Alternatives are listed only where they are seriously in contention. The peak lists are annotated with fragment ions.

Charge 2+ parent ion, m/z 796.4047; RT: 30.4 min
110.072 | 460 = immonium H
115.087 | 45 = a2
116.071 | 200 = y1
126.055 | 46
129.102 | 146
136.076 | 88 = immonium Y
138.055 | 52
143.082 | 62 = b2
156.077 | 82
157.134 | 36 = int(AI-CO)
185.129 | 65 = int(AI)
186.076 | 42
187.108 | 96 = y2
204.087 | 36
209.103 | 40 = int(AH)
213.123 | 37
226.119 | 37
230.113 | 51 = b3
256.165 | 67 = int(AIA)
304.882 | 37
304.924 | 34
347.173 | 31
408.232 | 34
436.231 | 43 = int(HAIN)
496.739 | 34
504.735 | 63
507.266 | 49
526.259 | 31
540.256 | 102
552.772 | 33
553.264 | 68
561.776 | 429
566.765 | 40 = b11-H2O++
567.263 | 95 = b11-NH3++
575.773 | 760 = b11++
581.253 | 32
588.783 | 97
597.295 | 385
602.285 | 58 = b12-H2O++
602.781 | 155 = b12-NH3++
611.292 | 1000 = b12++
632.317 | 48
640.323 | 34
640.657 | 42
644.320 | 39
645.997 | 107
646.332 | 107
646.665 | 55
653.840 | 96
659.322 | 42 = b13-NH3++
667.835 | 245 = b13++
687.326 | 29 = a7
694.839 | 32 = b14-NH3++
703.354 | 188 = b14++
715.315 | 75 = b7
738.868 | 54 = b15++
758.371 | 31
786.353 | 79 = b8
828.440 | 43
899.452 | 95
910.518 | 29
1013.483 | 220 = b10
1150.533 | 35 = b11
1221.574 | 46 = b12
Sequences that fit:
#1 AASYNAHAINHAIAAP	99%
Mods: none
Calculated monoisotopic mass: 1590.7903 Da
Bond coverage: 10 of 15
Residues whose order the peaks leave open: Y4-H7, I9-N10

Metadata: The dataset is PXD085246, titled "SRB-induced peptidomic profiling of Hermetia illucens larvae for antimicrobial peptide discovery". Derived from Hermetia illucens. Conditions of this sample: material: whole larvae; time: fifth-instar larvae, 24 h after challenge; treatment: untreated control; extract: 8 M urea lysate, ultrafiltration filtrate (peptides). Take into account that no protease digestion was applied to these peptides. Tandem mass spectra were obtained on Q Exactive HF-X by means of HCD fragmentation.